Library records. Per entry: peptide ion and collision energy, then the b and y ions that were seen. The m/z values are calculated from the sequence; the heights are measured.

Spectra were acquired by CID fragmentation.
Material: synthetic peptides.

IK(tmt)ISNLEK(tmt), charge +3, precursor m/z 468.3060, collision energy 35
	292.72 : 3 <b3++>
	309.70 : 3 <y3++>
	336.24 : 5 <b4++>
	366.73 : 1 <y4++>
	376.28 : 67 <y1>
	393.26 : 5 <b5++>
	410.24 : 2 <y5++>
	449.80 : 21 <b6++>
	471.35 : 3 <b2>
	505.32 : 100 <y2>
	514.32 : 8 <b7++>
	584.43 : 10 <b3>
	618.40 : 28 <y3>
	671.47 : 7 <b4>
	732.45 : 4 <y4>
	785.51 : 2 <b5>
	819.48 : 2 <y5>

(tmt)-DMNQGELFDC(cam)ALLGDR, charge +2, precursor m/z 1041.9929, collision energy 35
	345.20 : 12 <b1>
	347.17 : 4 <y3>
	460.25 : 6 <y4>
	476.24 : 5 <b2>
	573.34 : 4 <y5>
	590.28 : 14 <b3>
	644.37 : 6 <y6>
	718.34 : 15 <b4>
	747.36 : 1 <y13++>
	775.36 : 8 <b5>
	804.40 : 100 <y7>
	869.90 : 2 <y15++>
	904.40 : 34 <b6>
	919.43 : 16 <y8>
	1017.49 : 22 <b7>
	1066.50 : 11 <y9>
	1164.56 : 16 <b8>
	1179.58 : 21 <y10>
	1279.58 : 90 <b9>
	1308.63 : 5 <y11>
	1365.65 : 21 <y12>
	1439.61 : 5 <b10>
	1493.71 : 5 <y13>
	1510.65 : 8 <b11>
	1607.75 : 10 <y14>
	1623.73 : 11 <b12>
	1736.82 : 9 <b13>
	1738.79 : 16 <y15>
	1793.84 : 1 <b14>
	1908.87 : 22 <b15>

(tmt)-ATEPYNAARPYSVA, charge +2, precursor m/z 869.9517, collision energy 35
	301.21 : 17 <b1>
	402.26 : 16 <b2>
	531.30 : 60 <b3>
	536.27 : 8 <y5>
	602.32 : 40 <b9++>
	604.81 : 3 <y11++>
	628.35 : 5 <b4>
	692.37 : 6 <y6>
	719.85 : 2 <y13++>
	732.38 : 6 <b11++>
	763.41 : 14 <y7>
	775.89 : 35 <b12++>
	791.41 : 10 <b5>
	825.43 : 44 <b13++>
	834.45 : 44 <y8>
	905.46 : 13 <b6>
	948.49 : 10 <y9>
	976.49 : 11 <b7>
	1047.53 : 16 <b8>
	1111.55 : 3 <y10>
	1203.63 : 10 <b9>
	1208.61 : 100 <y11>
	1337.65 : 10 <y12>
	1438.70 : 19 <y13>

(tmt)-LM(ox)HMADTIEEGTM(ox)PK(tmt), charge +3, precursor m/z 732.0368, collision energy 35
	343.25 : 2 <b1>
	376.28 : 14 <y1>
	379.70 : 2 <b4++>
	415.22 : 4 <b5++>
	454.24 : 4 <y6++>
	472.73 : 14 <b6++>
	473.33 : 100 <y2>
	490.29 : 4 <b2>
	523.25 : 7 <b7++>
	575.30 : 5 <y8++>
	579.80 : 7 <b8++>
	620.36 : 9 <y3>
	625.83 : 2 <y9++>
	644.32 : 21 <b9++>
	683.34 : 4 <y10++>
	708.84 : 23 <b10++>
	721.41 : 11 <y4>
	737.35 : 2 <b11++>
	758.39 : 4 <b4>
	778.43 : 21 <y5>
	784.38 : 2 <y12++>
	787.87 : 18 <b12++>
	829.43 : 5 <b5>
	852.91 : 43 <y13++>
	861.39 : 52 <b13++>
	907.48 : 5 <y6>
	909.92 : 5 <b14++>
	926.43 : 2 <y14++>
	944.45 : 4 <b6>
	1036.52 : 7 <y7>
	1158.58 : 5 <b8>
	1287.63 : 5 <b9>
	1416.67 : 2 <b10>

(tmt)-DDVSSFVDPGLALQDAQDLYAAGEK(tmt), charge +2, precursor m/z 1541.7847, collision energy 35
	460.22 : 5 <b2>
	559.29 : 3 <b3>
	562.34 : 3 <y3>
	633.38 : 3 <y4>
	646.32 : 3 <b4>
	704.41 : 4 <y5>
	733.36 : 4 <b5>
	867.48 : 3 <y6>
	880.42 : 7 <b6>
	979.49 : 11 <b7>
	980.56 : 15 <y7>
	1094.52 : 100 <b8>
	1095.59 : 31 <y8>
	1223.65 : 2 <y9>
	1248.59 : 1 <b10>
	1294.68 : 20 <y10>
	1361.68 : 4 <b11>
	1409.71 : 5 <y11>
	1432.72 : 4 <b12>
	1650.85 : 5 <y13>
	1673.86 : 2 <b14>
	1721.89 : 6 <y14>
	1788.89 : 9 <b15>
	1834.97 : 1 <y15>
	1859.92 : 1 <b16>
	1892.00 : 2 <y16>
	1987.98 : 7 <b17>
	1989.05 : 80 <y17>

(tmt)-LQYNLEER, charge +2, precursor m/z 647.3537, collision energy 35
	304.16 : 67 <y2>
	343.25 : 19 <b1>
	433.20 : 2 <y3>
	471.31 : 27 <b2>
	546.29 : 4 <y4>
	634.38 : 12 <b3>
	660.33 : 5 <y5>
	748.42 : 35 <b4>
	823.39 : 18 <y6>
	861.50 : 30 <b5>
	951.45 : 30 <y7>
	990.55 : 100 <b6>
	1119.59 : 30 <b7>

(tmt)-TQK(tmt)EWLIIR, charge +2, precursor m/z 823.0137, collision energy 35
	288.20 : 2 <y2>
	331.22 : 6 <b1>
	401.29 : 8 <y3>
	459.28 : 3 <b2>
	473.29 : 12 <b4++>
	514.37 : 9 <y4>
	566.33 : 21 <b5++>
	593.88 : 14 <y7++>
	622.87 : 46 <b6++>
	657.91 : 19 <y8++>
	679.42 : 100 <b7++>
	700.45 : 65 <y5>
	735.96 : 91 <b8++>
	816.53 : 12 <b3>
	829.49 : 8 <y6>
	945.58 : 60 <b4>
	1131.66 : 10 <b5>
	1186.75 : 11 <y7>
	1244.74 : 24 <b6>
	1314.81 : 15 <y8>
	1357.82 : 28 <b7>
	1470.91 : 70 <b8>

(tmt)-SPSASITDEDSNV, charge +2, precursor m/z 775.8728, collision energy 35
	232.13 : 4 <y2>
	317.20 : 48 <b1>
	319.16 : 8 <y3>
	414.26 : 1 <b2>
	434.19 : 11 <y4>
	501.29 : 21 <b3>
	563.23 : 11 <y5>
	572.32 : 69 <b4>
	659.36 : 89 <b5>
	678.26 : 24 <y6>
	873.49 : 100 <b7>
	892.39 : 11 <y8>
	979.42 : 28 <y9>
	988.51 : 35 <b8>
	1050.46 : 6 <y10>
	1117.56 : 55 <b9>
	1232.58 : 24 <b10>
	1234.54 : 20 <y12>
	1319.62 : 27 <b11>

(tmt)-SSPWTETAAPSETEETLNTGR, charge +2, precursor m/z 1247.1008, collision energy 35
	404.23 : 9 <b2>
	447.23 : 2 <y4>
	560.32 : 3 <y5>
	661.36 : 13 <y6>
	687.37 : 10 <b4>
	788.41 : 11 <b5>
	790.41 : 12 <y7>
	917.46 : 29 <b6>
	919.45 : 9 <y8>
	1018.50 : 25 <b7>
	1020.50 : 23 <y9>
	1045.49 : 5 <y19++>
	1089.00 : 2 <y20++>
	1089.54 : 45 <b8>
	1149.54 : 4 <y10>
	1160.58 : 72 <b9>
	1236.57 : 2 <y11>
	1257.63 : 1 <b10>
	1333.62 : 100 <y12>
	1344.66 : 2 <b11>
	1404.66 : 35 <y13>
	1473.71 : 5 <b12>
	1475.70 : 19 <y14>
	1574.75 : 1 <b13>
	1576.74 : 23 <y15>
	1703.80 : 3 <b14>
	1705.79 : 9 <y16>
	1806.84 : 7 <y17>
	1832.84 : 3 <b15>

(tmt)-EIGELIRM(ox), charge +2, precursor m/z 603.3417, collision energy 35
	359.21 : 17 <b1>
	520.82 : 100 <b7++>
	529.32 : 83 <b3>
	548.32 : 17 <y4>
	658.36 : 33 <b4>
	771.45 : 33 <b5>
	884.53 : 33 <b6>

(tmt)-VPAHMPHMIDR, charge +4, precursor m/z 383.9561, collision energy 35
	175.12 : 13 <y1>
	267.64 : 23 <y4++>
	290.15 : 21 <y2>
	317.70 : 47 <b4++>
	329.24 : 29 <b1>
	333.85 : 50 <b7+++>
	336.17 : 37 <y5++>
	346.17 : 48 <y8+++>
	369.84 : 8 <y9+++>
	377.53 : 6 <b8+++>
	402.20 : 4 <y10+++>
	403.23 : 55 <y3>
	415.23 : 3 <b9+++>
	426.29 : 2 <b2>
	431.74 : 9 <b6++>
	450.21 : 25 <y7++>
	453.57 : 10 <b10+++>
	497.33 : 47 <b3>
	500.27 : 100 <b7++>
	518.74 : 24 <y8++>
	534.27 : 40 <y4>
	554.26 : 3 <y9++>
	565.79 : 6 <b8++>
	602.79 : 2 <y10++>
	634.39 : 6 <b4>
	671.33 : 2 <y5>
	765.43 : 12 <b5>
	768.38 : 11 <y6>

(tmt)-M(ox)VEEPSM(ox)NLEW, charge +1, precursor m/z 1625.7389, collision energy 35
	476.27 : 1 <b2>
	605.32 : 10 <b3>
	734.36 : 58 <b4>
	831.41 : 3 <b5>
	892.39 : 23 <y7>
	918.44 : 10 <b6>
	1021.43 : 7 <y8>
	1065.48 : 8 <b7>
	1150.47 : 4 <y9>
	1179.52 : 14 <b8>
	1249.54 : 4 <y10>
	1292.61 : 33 <b9>
	1421.65 : 100 <b10>

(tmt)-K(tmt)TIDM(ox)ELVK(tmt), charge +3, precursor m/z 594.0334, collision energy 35
	294.22 : 1 <b1++>
	344.74 : 4 <b2++>
	376.28 : 13 <y1>
	401.28 : 10 <b3++>
	458.80 : 100 <b4++>
	475.34 : 14 <y2>
	532.31 : 5 <b5++>
	587.43 : 2 <b1>
	596.84 : 1 <b6++>
	597.34 : 1 <y8++>
	653.38 : 17 <b7++>
	688.48 : 2 <b2>
	702.91 : 6 <b8++>
	717.47 : 4 <y4>
	801.56 : 9 <b3>
	864.51 : 22 <y5>
	916.59 : 3 <b4>
	979.53 : 2 <y6>